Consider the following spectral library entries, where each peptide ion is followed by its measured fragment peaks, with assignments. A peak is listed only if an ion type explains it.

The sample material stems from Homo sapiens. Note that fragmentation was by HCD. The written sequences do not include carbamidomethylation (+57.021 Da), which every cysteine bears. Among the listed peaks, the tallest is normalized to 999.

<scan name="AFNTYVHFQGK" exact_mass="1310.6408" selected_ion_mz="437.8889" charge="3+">
<mz>110.072 120.081 129.102 130.086 136.076 147.113 186.124 187.108 188.103 191.118 198.087 204.134 216.098 219.113 237.121 247.109 262.118 265.118 276.135 285.134 308.664 314.182 315.165 332.193 333.157 358.198 361.150 379.162 384.202 400.196 413.195 431.218 439.729 479.261 490.253 512.262 538.270 538.765 547.275 612.297 616.320 620.813 715.388 878.451 979.498</mz>
<h>79 999 102 31 182 44 31 14 116 659 37 113 110 101 81 14 53 57 17 36 60 34 41 82 29 39 50 57 27 36 29 18 68 219 114 33 77 136 128 27 338 20 262 180 51</h>
<assignment>"H immonium" "F immonium" "y1-H2O" "y1-NH3" "Y immonium" "y1" "y2-H2O" "y2-NH3" "int. NT-CO" "a2" "int. NT-H2O" "y2" "int. NT" "b2" "int. TY-CO" "int. TY-H2O" "int. FN" "int. TY" "int. FQ" "int. HF" "y5 2+" "y3-H2O" "y3-NH3" "y3" "b3" "y6 2+" "int. NTY-H2O" "int. NTY" "int. VHF" "int. YVH" "int. HFQ" "y7-NH3 2+" "y7 2+" "y4" "y8 2+" "int. VHFQ" "y9-H2O 2+" "y9-NH3 2+" "y9 2+" "y10-NH3 2+" "y5" "y10 2+" "y6" "y7" "y8"</assignment>
</scan>
How sure: secure, 99%

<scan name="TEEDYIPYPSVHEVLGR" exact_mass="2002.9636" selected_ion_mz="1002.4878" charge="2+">
<mz>102.055 110.071 136.076 175.118 185.092 203.102 213.088 231.097 232.140 233.129 245.076 249.160 251.102 259.091 261.123 277.153 279.097 356.107 360.139 374.120 408.139 444.292 457.154 475.165 497.275 550.264 578.808 610.231 620.220 627.334 638.225 710.388 733.305 751.309 896.483 993.551 1156.607 1253.664 1366.737</mz>
<h>18 136 157 102 16 39 43 180 21 74 51 17 38 19 49 19 56 48 100 24 50 20 26 181 124 15 14 121 94 46 109 50 45 38 21 206 23 999 46</h>
<assignment>"E immonium" "H immonium" "Y immonium" "y1" "int. PS" "a2" "b2-H2O" "b2" "y2" "int. PY-CO" "int. ED" "int. YI-CO" "int. DY-CO" "int. EE" "int. PY" "int. YI" "int. DY" "int. EED-H2O" "b3" "int. EED" "int. EDY" "y4" "b4-H2O" "b4" "y9 2+" "int. PSVHE" "y10 2+" "a5" "b5-H2O" "y11 2+" "b5" "y6" "b6-H2O" "b6" "y8" "y9" "y10" "y11" "y12"</assignment>
</scan>
How sure: secure, 99%